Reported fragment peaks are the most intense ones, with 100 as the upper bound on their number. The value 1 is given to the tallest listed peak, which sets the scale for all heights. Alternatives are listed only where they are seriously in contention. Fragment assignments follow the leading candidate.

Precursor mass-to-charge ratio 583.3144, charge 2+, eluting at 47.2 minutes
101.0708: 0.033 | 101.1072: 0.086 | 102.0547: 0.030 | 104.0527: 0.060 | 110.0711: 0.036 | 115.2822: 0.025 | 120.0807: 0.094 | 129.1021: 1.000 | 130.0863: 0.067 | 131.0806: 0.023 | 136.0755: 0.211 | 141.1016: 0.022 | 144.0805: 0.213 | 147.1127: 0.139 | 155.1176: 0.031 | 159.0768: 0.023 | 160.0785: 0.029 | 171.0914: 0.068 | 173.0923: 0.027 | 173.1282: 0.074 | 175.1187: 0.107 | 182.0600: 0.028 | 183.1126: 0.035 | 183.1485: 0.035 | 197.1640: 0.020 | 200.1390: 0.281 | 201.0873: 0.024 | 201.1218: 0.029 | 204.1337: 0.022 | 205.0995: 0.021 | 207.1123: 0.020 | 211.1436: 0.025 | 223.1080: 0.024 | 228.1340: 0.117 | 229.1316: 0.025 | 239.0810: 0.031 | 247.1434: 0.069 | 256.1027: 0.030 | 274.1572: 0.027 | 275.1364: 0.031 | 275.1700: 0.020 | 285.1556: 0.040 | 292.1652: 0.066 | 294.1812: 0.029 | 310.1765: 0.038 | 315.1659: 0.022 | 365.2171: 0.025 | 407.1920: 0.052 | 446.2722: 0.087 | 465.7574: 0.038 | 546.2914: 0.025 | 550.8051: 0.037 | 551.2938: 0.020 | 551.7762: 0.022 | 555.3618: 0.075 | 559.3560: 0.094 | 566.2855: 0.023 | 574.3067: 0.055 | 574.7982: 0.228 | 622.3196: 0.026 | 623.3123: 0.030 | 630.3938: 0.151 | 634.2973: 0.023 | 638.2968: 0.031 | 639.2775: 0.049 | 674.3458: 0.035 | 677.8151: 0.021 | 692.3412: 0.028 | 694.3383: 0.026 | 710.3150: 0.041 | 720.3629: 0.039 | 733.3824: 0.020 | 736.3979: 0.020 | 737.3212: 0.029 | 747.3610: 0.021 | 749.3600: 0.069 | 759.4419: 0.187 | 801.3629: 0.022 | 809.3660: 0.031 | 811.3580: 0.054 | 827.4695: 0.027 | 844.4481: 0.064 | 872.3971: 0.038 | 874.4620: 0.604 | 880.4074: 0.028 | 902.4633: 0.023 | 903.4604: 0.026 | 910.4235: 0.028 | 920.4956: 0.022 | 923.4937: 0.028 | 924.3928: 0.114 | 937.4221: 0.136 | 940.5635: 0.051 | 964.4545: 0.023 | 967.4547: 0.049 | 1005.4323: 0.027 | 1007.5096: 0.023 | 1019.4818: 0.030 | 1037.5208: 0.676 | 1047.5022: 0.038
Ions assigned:
- 101.1072: a1
- 102.0547: E immonium
- 136.0755: Y immonium
- 175.1187: y1
- 229.1316: y2-NH3
- 274.1572: b2-H2O
- 275.1364: b2-NH3
- 292.1652: b2
- 407.1920: b3
- 446.2722: y4
- 559.3560: y5
- 574.3067: parent-H2O^2
- 574.7982: parent-NH3^2
- 630.3938: y6
- 720.3629: b6
- 759.4419: y7
- 874.4620: y8
- 902.4633: b8-H2O
- 903.4604: b8-H2O M+1
- 1037.5208: y9
Ranked matches:
1) KYDEALSIAR | firm, 99%
Chemical formula: C51H84N14O17; Calculated monoisotopic mass: 1164.6139 Da; Precursor error: +0.3 ppm; Share of listed intensity explained: 38%; Backbone bonds with an ion: 7 of 9; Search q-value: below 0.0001; Residues whose order the peaks leave open: S7-A9
Further peaks fit a co-eluting peptide: NLGMGC[+57.0215]ASVAGK [z=2] - y1 147.1127, y2 204.1337, b2 228.1340, y3 275.1700, b3 285.1556, y7 692.3412, y8 749.3600, y10 937.4221

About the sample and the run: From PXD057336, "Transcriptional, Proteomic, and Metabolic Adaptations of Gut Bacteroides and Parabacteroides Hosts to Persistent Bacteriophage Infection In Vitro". The digesting enzyme was trypsin. Run on Orbitrap Exploris 480, fragmented with HCD.